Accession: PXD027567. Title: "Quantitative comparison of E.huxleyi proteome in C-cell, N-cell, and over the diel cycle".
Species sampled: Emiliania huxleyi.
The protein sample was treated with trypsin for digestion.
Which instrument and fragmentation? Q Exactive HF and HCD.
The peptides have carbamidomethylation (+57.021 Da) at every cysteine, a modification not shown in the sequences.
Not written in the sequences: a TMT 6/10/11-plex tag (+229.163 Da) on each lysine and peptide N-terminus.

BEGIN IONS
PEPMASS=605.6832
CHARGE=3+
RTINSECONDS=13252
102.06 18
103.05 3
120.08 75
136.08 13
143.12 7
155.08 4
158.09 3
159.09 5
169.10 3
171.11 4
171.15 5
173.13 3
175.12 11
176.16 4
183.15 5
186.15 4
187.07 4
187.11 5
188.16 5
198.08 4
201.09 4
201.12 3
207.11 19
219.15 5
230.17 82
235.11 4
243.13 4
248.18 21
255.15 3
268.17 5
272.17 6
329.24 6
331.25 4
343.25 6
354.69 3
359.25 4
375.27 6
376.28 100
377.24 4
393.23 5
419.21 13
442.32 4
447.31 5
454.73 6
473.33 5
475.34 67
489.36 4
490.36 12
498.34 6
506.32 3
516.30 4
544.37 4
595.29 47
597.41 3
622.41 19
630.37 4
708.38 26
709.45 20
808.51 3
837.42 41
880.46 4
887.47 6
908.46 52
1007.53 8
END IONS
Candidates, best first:
  YSDLEAVVSFVK (high, 99%)
Chemical formula: C79[13C]8H137N15[15N]2O24
Mass error: +2.5 ppm
Backbone bonds with an ion: 10 of 11
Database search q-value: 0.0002
Protein's organism: Emiliania huxleyi
Precursor neutral mass: 1814.028 Da
Peak identities: 102.06 -> immonium E, 120.08 -> immonium F, 136.08 -> immonium Y, 143.12 -> AV-CO internal, 169.10 -> VS-H2O internal, 171.11 -> AV internal, 187.11 -> VS internal, 201.09 -> EA internal, 207.11 -> SF-CO internal, 230.17 -> whole tag, 235.11 -> SF internal, 243.13 -> LE internal, 359.25 -> y1-NH3+, 376.28 -> y1+, 393.23 -> b1+, 475.34 -> y2+, 595.29 -> b3+, 622.41 -> y3+, 708.38 -> b4+, 709.45 -> y4+, 808.51 -> y5+, 837.42 -> b5+, 880.46 -> a6+, 908.46 -> b6+, 1007.53 -> b7+